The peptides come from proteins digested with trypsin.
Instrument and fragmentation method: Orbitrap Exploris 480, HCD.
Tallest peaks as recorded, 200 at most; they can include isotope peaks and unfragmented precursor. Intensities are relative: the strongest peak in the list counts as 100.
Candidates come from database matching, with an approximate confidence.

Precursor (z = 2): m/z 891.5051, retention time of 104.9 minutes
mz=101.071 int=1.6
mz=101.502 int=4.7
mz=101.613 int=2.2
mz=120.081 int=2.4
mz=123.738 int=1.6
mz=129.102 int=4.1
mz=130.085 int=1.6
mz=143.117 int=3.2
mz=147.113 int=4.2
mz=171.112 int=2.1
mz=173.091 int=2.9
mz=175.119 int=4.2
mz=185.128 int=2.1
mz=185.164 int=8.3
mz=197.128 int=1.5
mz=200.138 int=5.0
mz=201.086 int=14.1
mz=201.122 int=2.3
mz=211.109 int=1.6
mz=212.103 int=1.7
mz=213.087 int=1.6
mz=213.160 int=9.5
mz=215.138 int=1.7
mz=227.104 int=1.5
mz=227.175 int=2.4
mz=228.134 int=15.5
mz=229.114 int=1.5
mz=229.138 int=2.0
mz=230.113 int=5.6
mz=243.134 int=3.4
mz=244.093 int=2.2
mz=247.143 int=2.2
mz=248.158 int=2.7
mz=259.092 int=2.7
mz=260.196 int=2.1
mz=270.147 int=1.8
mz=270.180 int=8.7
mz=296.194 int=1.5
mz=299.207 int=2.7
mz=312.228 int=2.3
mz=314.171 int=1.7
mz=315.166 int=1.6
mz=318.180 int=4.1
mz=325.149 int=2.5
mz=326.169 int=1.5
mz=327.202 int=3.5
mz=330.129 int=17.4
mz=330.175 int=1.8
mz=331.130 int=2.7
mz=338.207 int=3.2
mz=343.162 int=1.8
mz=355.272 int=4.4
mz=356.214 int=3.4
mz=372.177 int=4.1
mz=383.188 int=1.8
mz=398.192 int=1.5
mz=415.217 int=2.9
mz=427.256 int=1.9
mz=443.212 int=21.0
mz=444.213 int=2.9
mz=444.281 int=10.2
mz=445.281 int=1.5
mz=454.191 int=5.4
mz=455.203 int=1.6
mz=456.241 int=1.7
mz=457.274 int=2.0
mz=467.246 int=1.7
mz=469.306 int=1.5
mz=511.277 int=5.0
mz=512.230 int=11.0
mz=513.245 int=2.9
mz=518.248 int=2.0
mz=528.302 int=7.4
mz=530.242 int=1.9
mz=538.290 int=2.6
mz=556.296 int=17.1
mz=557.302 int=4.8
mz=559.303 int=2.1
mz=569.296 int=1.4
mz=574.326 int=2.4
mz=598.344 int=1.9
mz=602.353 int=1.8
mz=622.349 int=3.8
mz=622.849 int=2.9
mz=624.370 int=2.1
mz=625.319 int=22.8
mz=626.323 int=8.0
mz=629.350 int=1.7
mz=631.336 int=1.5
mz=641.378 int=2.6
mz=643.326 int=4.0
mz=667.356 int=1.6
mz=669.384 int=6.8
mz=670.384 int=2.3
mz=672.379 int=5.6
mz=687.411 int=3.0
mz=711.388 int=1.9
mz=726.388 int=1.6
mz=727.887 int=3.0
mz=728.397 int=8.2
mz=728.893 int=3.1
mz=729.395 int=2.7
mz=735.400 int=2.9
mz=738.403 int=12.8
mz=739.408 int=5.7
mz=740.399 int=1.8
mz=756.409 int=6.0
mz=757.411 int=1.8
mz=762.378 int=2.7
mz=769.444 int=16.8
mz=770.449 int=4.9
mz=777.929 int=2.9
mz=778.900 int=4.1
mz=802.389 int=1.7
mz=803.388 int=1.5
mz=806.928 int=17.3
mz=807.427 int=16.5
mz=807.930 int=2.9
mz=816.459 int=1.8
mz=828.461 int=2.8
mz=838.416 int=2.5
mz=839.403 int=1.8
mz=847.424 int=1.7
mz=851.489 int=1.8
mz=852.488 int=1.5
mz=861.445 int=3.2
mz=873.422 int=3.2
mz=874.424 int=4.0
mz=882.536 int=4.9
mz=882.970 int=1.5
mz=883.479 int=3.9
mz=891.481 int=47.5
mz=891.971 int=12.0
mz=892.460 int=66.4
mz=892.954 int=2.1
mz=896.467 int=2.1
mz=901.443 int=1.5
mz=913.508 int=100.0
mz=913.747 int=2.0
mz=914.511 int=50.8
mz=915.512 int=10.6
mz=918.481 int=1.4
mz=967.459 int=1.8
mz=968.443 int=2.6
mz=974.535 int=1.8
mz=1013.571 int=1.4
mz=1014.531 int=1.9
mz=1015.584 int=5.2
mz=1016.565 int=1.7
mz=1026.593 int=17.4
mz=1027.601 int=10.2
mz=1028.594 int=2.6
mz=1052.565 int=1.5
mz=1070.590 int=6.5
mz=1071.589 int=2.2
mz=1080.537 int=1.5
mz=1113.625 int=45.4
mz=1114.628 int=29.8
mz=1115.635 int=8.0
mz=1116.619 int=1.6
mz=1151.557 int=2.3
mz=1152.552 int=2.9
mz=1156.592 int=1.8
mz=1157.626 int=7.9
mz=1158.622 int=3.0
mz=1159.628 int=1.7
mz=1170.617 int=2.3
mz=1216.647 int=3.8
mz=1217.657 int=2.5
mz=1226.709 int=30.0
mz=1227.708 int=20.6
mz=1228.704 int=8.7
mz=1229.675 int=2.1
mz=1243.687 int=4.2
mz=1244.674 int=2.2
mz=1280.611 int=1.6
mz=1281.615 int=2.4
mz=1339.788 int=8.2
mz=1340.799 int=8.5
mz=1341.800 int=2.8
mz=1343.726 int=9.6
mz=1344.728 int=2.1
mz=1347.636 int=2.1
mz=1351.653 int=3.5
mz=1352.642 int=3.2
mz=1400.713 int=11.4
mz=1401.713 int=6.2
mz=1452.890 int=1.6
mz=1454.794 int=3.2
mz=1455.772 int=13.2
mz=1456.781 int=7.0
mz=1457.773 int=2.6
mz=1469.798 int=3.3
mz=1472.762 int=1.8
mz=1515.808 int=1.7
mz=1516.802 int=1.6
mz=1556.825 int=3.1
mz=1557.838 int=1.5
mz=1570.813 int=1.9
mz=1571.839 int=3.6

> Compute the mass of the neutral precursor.
1780.996 Da = 2 × (m/z − 1.00728).

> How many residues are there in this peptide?
A total of 16 residues.

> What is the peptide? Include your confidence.
AEELLLSIPEIQTVAR
Reliability: 99%

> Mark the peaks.
y8+ at 913.51 | y8+ iso1 at 914.51 | y10+ at 1113.63 | y11+ at 1226.71 | y10+ iso1 at 1114.63 | b4+ at 443.21 | y11+ iso1 at 1227.71 | b3+ at 330.13 | y9+ at 1026.59 | b5+ at 556.30 | b2+ at 201.09 | b7-H2O+ at 738.40 | y8+ iso2 at 915.51 | y9+ iso1 at 1027.60 | y11+ iso2 at 1228.70 | y12+ iso1 at 1340.80 | y12+ at 1339.79 | y10+ iso2 at 1115.64 | a5+ at 528.30 | b6+ at 669.38 | b7+ at 756.41 | b7-H2O+ iso1 at 739.41 | internal QT at 230.11 | b5+ iso1 at 557.30 | y1+ at 175.12 | internal EEL at 372.18 | internal EL at 243.13 | internal ELL at 356.21 | internal ELL-H2O at 338.21 | internal VA-CO at 143.12 | y6+ at 687.41 | b4+ iso1 at 444.21 | a2+ at 173.09 | a4+ at 415.22 | y12+ iso2 at 1341.80 | internal EE at 259.09 | b3+ iso1 at 331.13 | b5-H2O+ at 538.29 | y5+ at 574.33 | internal LL at 227.18 | b6+ iso1 at 670.38 | internal LS at 201.12 | internal VA at 171.11 | b8-H2O+ at 851.49 | y7+ at 816.46 | b7+ iso1 at 757.41 | internal QT-H2O at 212.10 | internal EL-CO at 215.14 | imm. Q at 101.07 | internal PE at 227.10 | b8-H2O+ iso1 at 852.49
Likely also present: VLGIGDASGMLPIDPVTK [z=2] - y1+ at 147.11 | b2+ at 213.16 | y2+ at 248.16 | b3+ at 270.18 | y4+ at 444.28 | y5+ at 559.30 | y7+ at 769.44 | b10+ at 901.44 | y9+ at 1013.57 | b11+ at 1014.53 | y10+ at 1070.59 | y11+ at 1157.63 | y14+ at 1400.71 | y16+ at 1570.81